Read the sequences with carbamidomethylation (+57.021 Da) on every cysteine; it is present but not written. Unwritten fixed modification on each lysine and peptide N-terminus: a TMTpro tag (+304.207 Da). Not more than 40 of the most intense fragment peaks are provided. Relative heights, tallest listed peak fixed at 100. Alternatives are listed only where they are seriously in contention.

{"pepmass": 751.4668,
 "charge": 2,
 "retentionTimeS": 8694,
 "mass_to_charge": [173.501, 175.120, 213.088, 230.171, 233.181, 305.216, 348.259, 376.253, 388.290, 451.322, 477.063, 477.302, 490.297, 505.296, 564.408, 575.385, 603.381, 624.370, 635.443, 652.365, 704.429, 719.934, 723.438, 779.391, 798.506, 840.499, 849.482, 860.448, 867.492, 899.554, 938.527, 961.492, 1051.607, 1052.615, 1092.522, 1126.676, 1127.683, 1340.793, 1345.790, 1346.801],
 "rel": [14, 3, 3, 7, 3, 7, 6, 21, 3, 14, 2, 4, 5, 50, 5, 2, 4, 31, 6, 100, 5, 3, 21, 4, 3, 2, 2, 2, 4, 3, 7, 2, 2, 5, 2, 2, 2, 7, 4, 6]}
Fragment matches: 451.32 -> y1+ +K; 564.41 -> y2+ +I; 635.44 -> y3+ +A; 798.51 -> y4+ +Y; 899.55 -> y5+ +T; 1126.68 -> y7+ +NL; 376.25 -> b1+ +A; 490.30 -> b2+ +N; 603.38 -> b3+ +L; 704.43 -> b4+ +T; 867.49 -> b5+ +Y; 938.53 -> b6+ +A; 1051.61 -> b7+ +I; 849.48 -> b5-H2O+; 348.26 -> a1+; 575.39 -> a3+; 305.22 -> cleaved tag; 1127.68 -> y7+ iso1
Best match: ANLTYAIK
Estimated probability: 99%
Competing matches: -
Formula: C57[13C]14H118N12[15N]4O18
Precursor error: +2.0 ppm
Bonds covered: 7 of 7
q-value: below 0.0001
Organism: Mus musculus
Precursor neutral mass: 1500.919 Da

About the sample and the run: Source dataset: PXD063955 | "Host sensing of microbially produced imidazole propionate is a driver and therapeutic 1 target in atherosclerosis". The sample analysed here came from Mus musculus. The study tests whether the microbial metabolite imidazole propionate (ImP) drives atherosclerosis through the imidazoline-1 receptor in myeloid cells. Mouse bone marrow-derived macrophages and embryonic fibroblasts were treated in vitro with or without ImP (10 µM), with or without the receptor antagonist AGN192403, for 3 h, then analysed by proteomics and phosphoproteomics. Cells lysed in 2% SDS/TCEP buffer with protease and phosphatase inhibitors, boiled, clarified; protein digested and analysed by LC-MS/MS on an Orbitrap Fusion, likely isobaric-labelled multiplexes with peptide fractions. Protease: trypsin. How were the spectra acquired? On Orbitrap Fusion, using HCD.